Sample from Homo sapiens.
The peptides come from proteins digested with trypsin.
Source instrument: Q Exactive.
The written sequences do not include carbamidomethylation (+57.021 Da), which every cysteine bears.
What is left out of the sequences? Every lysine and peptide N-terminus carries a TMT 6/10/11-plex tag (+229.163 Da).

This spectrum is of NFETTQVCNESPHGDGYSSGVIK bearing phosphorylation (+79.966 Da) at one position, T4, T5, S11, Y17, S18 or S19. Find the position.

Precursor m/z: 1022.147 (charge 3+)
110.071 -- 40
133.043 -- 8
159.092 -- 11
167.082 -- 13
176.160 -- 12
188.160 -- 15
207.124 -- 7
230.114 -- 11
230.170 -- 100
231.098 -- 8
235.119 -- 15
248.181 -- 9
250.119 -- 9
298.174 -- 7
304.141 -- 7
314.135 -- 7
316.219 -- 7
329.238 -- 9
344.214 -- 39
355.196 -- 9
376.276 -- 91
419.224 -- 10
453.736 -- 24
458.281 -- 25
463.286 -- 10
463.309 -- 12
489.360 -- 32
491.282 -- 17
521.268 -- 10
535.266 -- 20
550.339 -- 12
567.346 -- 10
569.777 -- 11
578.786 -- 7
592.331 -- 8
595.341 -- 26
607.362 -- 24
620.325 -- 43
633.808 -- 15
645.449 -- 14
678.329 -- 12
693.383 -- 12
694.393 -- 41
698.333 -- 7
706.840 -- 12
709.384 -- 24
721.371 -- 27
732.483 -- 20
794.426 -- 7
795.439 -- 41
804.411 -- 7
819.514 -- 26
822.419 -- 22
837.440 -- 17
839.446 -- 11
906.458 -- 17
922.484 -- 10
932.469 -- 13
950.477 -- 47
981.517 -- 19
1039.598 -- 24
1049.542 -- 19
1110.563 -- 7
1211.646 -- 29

Supporting ion data: b6 at 950.477 and b7 at 1049.542. Fit: S11, not T5. A fit to y8 at 1039.598 and y10 at 1211.646 is obtained with S11 and not with Y17. Looking at b4 at 721.371, b6 at 950.477 and b7 at 1049.542, the match is with S11, not with T4. S11 is the site: NFETTQVCNES[+79.9663]PHGDGYSSGVIK.

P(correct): 99%
Annotation: 230.170 is cleaved tag, 376.276 is y1, 950.477 is b6, 620.325 is b3, 110.071 is immonium H, 344.214 is b1, 489.360 is y2, 1211.646 is y10, 721.371 is b4, 819.514 is y6, 1039.598 is y8, 822.419 is b5, 732.483 is y5, 1049.542 is b7, 491.282 is b2, 235.119 is int. PH, 645.449 is y4, 932.469 is b6-H2O, 230.114 is int. TQ, 922.484 is a6, 463.286 is a2, 231.098 is int. ET, 133.043 is immonium C(cam), 592.331 is a3, 804.411 is b5-H2O, 207.124 is int. PH-CO, 316.219 is a1, 794.426 is a5
Probable second peptide in the scan: VEHNQS[+79.9663]YSQAGITETEWTSGSSK, 3+, precursor 1022.15. Ions: 458.281 is b2, 463.309 is y2, 550.339 is y3, 595.341 is b3, 607.362 is y4, 694.393 is y5, 709.384 is b4, 795.439 is y6, 837.440 is b5, 981.517 is y7, 1110.563 is y8